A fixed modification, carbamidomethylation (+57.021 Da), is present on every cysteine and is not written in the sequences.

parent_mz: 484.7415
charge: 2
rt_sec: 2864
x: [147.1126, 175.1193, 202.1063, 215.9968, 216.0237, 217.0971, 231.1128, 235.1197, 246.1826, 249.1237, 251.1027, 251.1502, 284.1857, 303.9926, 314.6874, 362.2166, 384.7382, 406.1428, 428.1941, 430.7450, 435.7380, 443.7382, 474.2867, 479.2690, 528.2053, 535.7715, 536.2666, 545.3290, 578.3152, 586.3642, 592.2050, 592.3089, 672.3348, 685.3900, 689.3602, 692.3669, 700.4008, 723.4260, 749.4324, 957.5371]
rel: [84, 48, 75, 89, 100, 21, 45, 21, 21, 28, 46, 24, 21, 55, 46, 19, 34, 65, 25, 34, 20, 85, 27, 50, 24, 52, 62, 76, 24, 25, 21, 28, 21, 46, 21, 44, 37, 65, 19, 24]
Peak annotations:
mz,ion
147.1126,y1
246.1826,y2
249.1237,a2
406.1428,b3-H2O
474.2867,y4
545.3290,y5
592.2050,b5-H2O
692.3669,y6
Rank 1: EFM[Oxidation]ADLVK (99%)
Calculated monoisotopic mass: 967.4685 Da
Precursor error: -0.0 ppm
Bond coverage: 5 of 7
Protein: Metallophosphoesterase MPPED2 (MPPED2, A5PJ77)
Species: Bos taurus
Measured neutral mass: 967.468 Da
Residues the ladder does not order: E1-F2, D5-L6

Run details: The sample under study is from Bos taurus. Experimental condition: material: hypothalamic arcuate nucleus. The digesting enzyme was trypsin. Recorded with HCD fragmentation (instrument: Q Exactive HF).